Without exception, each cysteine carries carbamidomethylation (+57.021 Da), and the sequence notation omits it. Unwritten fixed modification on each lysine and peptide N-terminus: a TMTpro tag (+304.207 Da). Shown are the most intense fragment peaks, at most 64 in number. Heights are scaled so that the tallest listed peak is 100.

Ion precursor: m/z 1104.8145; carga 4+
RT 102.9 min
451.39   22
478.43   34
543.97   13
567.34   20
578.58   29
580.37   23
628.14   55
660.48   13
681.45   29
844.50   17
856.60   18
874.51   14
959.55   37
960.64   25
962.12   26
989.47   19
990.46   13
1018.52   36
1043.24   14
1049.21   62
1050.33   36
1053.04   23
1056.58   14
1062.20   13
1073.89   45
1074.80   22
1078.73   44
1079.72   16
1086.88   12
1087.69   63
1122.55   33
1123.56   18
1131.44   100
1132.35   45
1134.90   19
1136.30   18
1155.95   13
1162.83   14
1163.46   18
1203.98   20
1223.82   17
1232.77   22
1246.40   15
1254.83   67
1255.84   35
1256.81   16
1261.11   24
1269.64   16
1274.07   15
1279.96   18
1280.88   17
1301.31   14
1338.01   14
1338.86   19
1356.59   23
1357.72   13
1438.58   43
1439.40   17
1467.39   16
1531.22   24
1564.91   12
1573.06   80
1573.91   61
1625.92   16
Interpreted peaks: y1 (451.39), y2 (580.37), y3 (681.45), y4 (844.50), y5 (959.55), y6 (1122.55), y7 (1269.64), y8 (1356.59), y16++ (1078.73), y17++ (1136.30), y25++ (1573.06), y25+++ (1049.21), b3 (660.48), b5 (874.51), b7 (1086.88), b17++ (1073.89), b18++ (1131.44), b24++ (1438.58), b26++ (1531.22), b5-H2O (856.60), b9-H2O (1254.83), y5 M+1 (960.64), y6 M+1 (1123.56), b9-H2O M+1 (1255.84), y8 M+1 (1357.72)
What it could be:
1) ELILTVLSVPPHEADNLDPSDDSLGQSFYDYTEK	0.99
Modifications: only the fixed ones | Formula: C185[13C]14H305N41[15N]4O67 | Mass error: +2.2 ppm | Share of listed intensity explained: 48% | Bond coverage: 15 of 33 | Protein match: Sorting nexin-27 (SNX27, Q96L92) | Protein positions: 127-160 | Protein's organism: Homo sapiens

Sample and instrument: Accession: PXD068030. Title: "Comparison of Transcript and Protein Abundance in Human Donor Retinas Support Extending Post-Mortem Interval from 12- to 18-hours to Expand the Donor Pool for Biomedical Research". Sample species: Homo sapiens. Sample conditions: material: retina (macular punch inferior to fovea); mixed in multiplex: post-mortem interval 12 h and 18 h, 7 donors; fraction: high pH fraction 29% acetonitrile. Protease for the digest: trypsin. MS2 spectra: CID, acquired on Orbitrap Eclipse. Fragment m/z values are accurate only to about 0.5.